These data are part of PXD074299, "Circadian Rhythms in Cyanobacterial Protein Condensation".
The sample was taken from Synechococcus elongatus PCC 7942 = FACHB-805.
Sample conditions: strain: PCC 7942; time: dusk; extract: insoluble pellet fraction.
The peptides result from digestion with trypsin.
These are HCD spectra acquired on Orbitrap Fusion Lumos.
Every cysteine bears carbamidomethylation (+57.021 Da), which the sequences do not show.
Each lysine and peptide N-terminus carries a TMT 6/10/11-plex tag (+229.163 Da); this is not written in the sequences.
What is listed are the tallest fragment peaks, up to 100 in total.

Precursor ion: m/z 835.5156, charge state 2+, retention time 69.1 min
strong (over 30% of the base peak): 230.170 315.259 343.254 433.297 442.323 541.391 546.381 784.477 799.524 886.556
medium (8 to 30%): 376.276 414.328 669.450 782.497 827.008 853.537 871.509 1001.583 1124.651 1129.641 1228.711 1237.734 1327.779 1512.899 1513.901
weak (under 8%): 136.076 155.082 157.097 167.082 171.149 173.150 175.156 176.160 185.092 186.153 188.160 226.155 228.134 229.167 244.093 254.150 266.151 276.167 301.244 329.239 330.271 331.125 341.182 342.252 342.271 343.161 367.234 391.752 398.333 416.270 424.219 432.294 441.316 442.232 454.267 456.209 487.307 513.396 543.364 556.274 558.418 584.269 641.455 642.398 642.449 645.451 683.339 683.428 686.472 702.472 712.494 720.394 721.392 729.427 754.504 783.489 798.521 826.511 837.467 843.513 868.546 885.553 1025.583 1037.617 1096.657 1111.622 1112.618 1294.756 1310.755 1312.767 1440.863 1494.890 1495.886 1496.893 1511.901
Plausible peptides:
1) IVVQDSPGVIGK: 99%
PTMs: only the fixed ones; Share of listed intensity explained: 81%; Cleavages seen: 11 of 11; Precursor neutral mass: 1669.017 Da
Fragment ions:
* 155.082 = int(PG)
* 157.097 = int(GV)
* 167.082 = int(SP-H2O)
* 185.092 = int(SP)
* 228.134 = int(VQ)
* 230.170 = whole tag
* 244.093 = int(QD)
* 254.150 = int(PGV)
* 315.259 = a1
* 331.125 = int(QDS)
* 341.182 = int(SPGV)
* 343.161 = int(VQD)
* 343.254 = b1
* 367.234 = int(PGVI)
* 376.276 = y1
* 391.752 = y6-NH3++
* 414.328 = a2
* 416.270 = y2-NH3
* 433.297 = y2
* 442.232 = int(VVQD)
* 442.323 = b2
* 513.396 = a3
* 541.391 = b3
* 546.381 = y3
* 641.455 = a4
* 642.449 = a4 isotope
* 645.451 = y4
* 669.450 = b4
* 702.472 = y5
* 782.497 = y6-NH3
* 783.489 = y6-NH3 isotope
* 784.477 = b5
* 799.524 = y6
* 826.511 = prec-H2O++
* 827.008 = prec-NH3++
* 843.513 = a6
* 868.546 = y7-H2O
* 871.509 = b6
* 886.556 = y7
* 1001.583 = y8
* 1025.583 = b8
* 1096.657 = a9
* 1111.622 = y9-H2O
* 1112.618 = y9-NH3
* 1124.651 = b9
* 1129.641 = y9
* 1228.711 = y10
* 1237.734 = b10
* 1294.756 = b11
* 1310.755 = y11-NH3
* 1327.779 = y11